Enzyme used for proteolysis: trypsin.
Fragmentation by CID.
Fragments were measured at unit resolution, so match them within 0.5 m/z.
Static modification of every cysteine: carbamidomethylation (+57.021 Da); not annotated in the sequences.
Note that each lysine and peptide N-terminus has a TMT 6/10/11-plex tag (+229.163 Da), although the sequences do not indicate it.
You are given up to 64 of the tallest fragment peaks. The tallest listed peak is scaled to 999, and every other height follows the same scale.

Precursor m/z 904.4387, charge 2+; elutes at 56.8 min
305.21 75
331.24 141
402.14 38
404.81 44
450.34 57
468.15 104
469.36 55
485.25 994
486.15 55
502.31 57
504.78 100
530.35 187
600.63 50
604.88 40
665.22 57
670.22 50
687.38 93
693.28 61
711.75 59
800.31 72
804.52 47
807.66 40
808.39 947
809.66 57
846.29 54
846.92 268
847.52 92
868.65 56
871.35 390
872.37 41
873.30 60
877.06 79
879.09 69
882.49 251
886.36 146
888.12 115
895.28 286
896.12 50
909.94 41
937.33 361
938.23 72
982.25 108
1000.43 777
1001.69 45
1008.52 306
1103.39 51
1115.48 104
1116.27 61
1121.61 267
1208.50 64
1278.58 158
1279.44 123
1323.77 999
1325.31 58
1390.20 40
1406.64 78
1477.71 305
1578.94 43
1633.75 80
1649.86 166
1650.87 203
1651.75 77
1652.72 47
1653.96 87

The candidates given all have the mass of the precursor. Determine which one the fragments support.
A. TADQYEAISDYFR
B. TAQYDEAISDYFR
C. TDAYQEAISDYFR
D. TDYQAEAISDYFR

Option B, TAQYDEAISDYFR. b and y ions with a match: 17 for A, 21 for B, 15 for C and 15 for D.

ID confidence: 99%
Ions assigned:
| m/z | ion |
|---|---|
| 485.25 | y3 |
| 687.38 | y5 |
| 800.31 | y6 |
| 871.35 | y7 |
| 1000.43 | y8 |
| 1115.48 | y9 |
| 1278.58 | y10 |
| 1406.64 | y11 |
| 1477.71 | y12 |
| 331.24 | b1 |
| 402.14 | b2 |
| 530.35 | b3 |
| 693.28 | b4 |
| 808.39 | b5 |
| 937.33 | b6 |
| 1008.52 | b7 |
| 1121.61 | b8 |
| 1208.50 | b9 |
| 1323.77 | b10 |
| 1633.75 | b12 |
| 305.21 | y2-17 |
| 468.15 | y3-17 |
| 670.22 | y5-17 |
| 502.31 | a3 |
| 895.28 | precursor-18(2+) |
| 486.15 | y3 M+1 |
| 872.37 | y7 M+1 |
| 938.23 | b6 M+1 |
| 1279.44 | y10 M+1 |